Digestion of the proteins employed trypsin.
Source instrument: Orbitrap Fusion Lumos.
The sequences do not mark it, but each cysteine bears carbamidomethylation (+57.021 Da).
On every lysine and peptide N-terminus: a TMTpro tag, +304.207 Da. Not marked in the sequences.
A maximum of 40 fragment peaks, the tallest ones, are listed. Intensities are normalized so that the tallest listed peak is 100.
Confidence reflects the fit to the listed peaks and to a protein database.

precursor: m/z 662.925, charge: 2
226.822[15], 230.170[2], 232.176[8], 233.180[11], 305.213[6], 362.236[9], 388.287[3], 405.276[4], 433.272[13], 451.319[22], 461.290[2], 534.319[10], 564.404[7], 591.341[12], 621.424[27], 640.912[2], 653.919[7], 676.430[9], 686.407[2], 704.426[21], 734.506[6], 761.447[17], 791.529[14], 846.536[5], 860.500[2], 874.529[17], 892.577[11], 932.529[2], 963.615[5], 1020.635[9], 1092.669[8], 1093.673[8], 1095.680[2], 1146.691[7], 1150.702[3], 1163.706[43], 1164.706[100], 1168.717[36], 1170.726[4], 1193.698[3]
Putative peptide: GATGLGLK, 99%
Chemical formula: C47[13C]14H107N11[15N]4O16
Calculated mass: 1323.8371 Da
Intensity explained: 45%
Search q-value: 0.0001
Residues whose order the peaks leave open: none
Assignments:
mz,ion
621.42,y3
451.32,y1
704.43,b5
874.53,b7
761.45,b6
791.53,y5
433.27,b2
591.34,b4
892.58,y6
534.32,b3
676.43,a5
362.24,b1
564.40,y2
653.92,prec-H2O²⁺
305.21,cleaved tag
734.51,y4
846.54,a7
963.62,y7
405.28,a2